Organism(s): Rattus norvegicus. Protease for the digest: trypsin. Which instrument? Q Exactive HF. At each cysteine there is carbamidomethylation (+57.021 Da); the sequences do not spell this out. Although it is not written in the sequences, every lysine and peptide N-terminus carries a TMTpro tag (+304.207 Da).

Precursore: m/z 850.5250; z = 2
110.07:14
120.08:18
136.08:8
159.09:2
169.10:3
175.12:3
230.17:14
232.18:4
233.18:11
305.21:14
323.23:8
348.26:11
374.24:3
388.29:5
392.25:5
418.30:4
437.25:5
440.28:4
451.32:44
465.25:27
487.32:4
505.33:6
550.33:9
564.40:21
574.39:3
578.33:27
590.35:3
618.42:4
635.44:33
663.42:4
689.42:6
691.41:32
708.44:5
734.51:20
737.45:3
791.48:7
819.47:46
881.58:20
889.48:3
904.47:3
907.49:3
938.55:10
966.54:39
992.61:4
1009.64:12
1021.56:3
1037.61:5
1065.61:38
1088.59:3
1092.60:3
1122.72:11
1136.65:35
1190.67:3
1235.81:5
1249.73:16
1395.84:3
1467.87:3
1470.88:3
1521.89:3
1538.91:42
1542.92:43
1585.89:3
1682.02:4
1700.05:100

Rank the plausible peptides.
CILQFVAIK - firm

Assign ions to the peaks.
1700.05 → precursor
819.47 → b4
451.32 → y1
966.54 → b5
1065.61 → b6
1136.65 → b7
635.44 → y3
691.41 → b3
578.33 → b2
465.25 → b1
564.40 → y2
734.51 → y4
881.58 → y5
120.08 → imm F
1249.73 → b8
305.21 → cleaved tag
1009.64 → y6
1122.72 → y7
938.55 → a5
550.33 → a2
791.48 → a4
1037.61 → a6
1235.81 → y8
437.25 → a1
663.42 → a3
992.61 → y6-NH3

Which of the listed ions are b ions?
b1, b2, b3, b4, b5, b6, b7 and b8.